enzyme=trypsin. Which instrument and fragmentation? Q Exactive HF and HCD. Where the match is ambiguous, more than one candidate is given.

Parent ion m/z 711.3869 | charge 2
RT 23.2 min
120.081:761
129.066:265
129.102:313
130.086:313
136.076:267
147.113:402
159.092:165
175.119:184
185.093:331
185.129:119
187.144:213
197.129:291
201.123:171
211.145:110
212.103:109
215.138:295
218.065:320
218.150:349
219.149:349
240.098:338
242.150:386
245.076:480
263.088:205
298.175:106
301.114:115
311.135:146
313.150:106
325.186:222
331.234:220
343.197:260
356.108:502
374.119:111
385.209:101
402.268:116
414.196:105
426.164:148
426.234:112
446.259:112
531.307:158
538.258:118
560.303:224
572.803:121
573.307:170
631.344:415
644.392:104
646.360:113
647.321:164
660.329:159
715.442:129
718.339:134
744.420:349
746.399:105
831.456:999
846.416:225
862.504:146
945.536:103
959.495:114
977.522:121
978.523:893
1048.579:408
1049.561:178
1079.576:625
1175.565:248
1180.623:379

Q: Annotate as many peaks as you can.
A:
y1+ +K: 147.113
y2+ +A: 218.150
y3+ +L: 331.234
y4+ +D: 446.259
y5+ +N: 560.303
y6+ +A: 631.344
y7+ +L: 744.420
y8+ +S: 831.456
y9+ +F: 978.523
y10+ +T: 1079.576
y11+ +T: 1180.623
b2+ +GA: 129.066
b3+ +L: 242.150
b4+ +T: 343.197
y1-H2O+: 129.102
y1-NH3+: 130.086
y2-NH3+: 201.123
b4-H2O+: 325.186
b5-H2O+: 426.234
b6-H2O+: 573.307
b7-H2O+: 660.329
int(AL): 185.129
int(LT-CO): 187.144
int(LT-H2O): 197.129
int(LT): 215.138
int(AND): 301.114
int(LAND): 414.196
immonium F: 120.081

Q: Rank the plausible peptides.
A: GALTTFSLANDLAK [very high]

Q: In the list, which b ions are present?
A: b2, b3 and b4.

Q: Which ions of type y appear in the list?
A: y1, y2, y3, y4, y5, y6, y7, y8, y9, y10 and y11.

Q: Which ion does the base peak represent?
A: m/z 831.456 represents y8+, namely the last 8 residues (SLANDLAK), charge 1+.